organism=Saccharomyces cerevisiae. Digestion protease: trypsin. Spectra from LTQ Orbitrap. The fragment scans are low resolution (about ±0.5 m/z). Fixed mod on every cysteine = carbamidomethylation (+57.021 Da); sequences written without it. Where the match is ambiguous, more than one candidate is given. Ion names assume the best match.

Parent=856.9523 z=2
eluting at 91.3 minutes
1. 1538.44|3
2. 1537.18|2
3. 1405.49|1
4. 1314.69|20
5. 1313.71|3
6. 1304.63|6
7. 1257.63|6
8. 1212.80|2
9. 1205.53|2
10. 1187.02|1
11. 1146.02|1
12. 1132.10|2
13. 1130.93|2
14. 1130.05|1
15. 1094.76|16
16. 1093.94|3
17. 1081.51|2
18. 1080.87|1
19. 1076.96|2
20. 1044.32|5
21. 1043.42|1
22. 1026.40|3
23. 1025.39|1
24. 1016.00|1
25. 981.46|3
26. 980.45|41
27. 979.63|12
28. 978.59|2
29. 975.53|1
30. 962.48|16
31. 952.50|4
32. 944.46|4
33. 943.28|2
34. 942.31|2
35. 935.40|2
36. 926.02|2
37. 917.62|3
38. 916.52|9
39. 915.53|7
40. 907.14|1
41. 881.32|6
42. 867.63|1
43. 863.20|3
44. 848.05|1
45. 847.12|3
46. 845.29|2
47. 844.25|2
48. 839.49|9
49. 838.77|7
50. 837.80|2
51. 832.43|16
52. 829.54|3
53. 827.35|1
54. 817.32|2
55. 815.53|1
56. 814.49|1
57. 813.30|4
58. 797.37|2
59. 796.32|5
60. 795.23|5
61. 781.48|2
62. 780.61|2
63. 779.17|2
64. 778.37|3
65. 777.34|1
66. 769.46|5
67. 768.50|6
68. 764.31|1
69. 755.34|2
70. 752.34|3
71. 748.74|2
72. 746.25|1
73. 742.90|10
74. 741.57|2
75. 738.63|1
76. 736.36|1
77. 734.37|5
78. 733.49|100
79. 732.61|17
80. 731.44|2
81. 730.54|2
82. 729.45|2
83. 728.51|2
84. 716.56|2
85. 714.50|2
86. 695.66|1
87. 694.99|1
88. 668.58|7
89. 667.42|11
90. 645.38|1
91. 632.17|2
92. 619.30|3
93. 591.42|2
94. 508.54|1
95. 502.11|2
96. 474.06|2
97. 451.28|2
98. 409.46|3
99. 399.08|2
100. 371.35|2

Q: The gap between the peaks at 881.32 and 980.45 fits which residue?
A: Peak-to-peak difference 99.13; matches valine (V), residue mass 99.07.

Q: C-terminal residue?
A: The residue is arginine (R).

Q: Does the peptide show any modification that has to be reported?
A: Yes. Mods: a heavy SILAC label on R15.

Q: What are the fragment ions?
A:
* 733.49 = y6
* 832.43 = y7
* 979.63 = y8
* 1094.76 = y9
* 1257.63 = y10
* 1314.69 = y11
* 714.50 = y12++
* 742.90 = y13++
* 399.08 = b4
* 881.32 = b8
* 980.45 = b9
* 1304.63 = b12
* 962.48 = b9-H2O
* 371.35 = a4
* 952.50 = a9
* 981.46 = b9 iso1

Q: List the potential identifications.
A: VEGIGYDFVPQVLDR[+6.0201], probability 99%

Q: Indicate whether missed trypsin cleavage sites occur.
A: Missed cleavages: none.

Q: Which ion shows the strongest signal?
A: The signal at m/z 733.49 corresponds to y6, namely the last 6 residues (PQVLDR), charge 1+.